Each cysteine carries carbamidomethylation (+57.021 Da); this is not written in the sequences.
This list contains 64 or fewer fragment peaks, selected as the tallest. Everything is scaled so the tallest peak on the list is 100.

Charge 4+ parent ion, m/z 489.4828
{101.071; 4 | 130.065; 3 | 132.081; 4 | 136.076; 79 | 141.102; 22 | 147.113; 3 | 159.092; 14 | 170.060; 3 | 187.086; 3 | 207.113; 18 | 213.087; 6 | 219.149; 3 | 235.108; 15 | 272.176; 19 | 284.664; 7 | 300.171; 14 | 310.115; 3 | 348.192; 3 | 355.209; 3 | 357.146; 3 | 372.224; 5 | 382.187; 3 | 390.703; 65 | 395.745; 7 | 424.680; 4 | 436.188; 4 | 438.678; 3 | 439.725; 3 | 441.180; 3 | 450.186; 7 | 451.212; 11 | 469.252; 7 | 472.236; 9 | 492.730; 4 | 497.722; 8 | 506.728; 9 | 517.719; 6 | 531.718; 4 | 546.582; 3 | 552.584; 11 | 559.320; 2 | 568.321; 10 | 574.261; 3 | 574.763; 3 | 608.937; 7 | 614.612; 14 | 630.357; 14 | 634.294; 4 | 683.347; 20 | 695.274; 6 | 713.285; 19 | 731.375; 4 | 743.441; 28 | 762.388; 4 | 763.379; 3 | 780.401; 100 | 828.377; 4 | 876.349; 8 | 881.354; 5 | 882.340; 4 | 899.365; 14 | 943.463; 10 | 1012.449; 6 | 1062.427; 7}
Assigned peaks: 147.113 = y1, 355.209 = y3, 469.252 = y4, 568.321 = y5, 284.664 = y5(2+), 683.347 = y6, 780.401 = y7, 390.703 = y7(2+), 943.463 = y8, 472.236 = y8(2+), 828.377 = y15(2+), 552.584 = y15(3+), 614.612 = y16(3+), 300.171 = b2, 1012.449 = b9, 506.728 = b9(2+), 762.388 = y7-H2O, 763.379 = y7-NH3, 382.187 = y7-NH3(2+), 497.722 = b9-H2O(2+), 272.176 = a2, 213.087 = int PD, 310.115 = int GN[Deamidated]H, 634.294 = int PDVNHA, 101.071 = Q immonium, 136.076 = Y immonium, 159.092 = W immonium
Candidate sequences:
1) IWGN[Deamidated]HSSTQYPDVNHAK [leaning, 65%]
2) IWGNHSSTQ[Deamidated]YPDVNHAK [doubtful, 30%]
The fragments leave the site open.

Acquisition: The sample was prepared from Homo sapiens. Sample conditions: clinical group: histologically normal; time: adult; material: heart; extract: basic reversed-phase peptide fractionation; method: basic reversed-phase fractionation, LTQ Orbitrap Velos; fraction: 08. The experiment used HCD for fragmentation.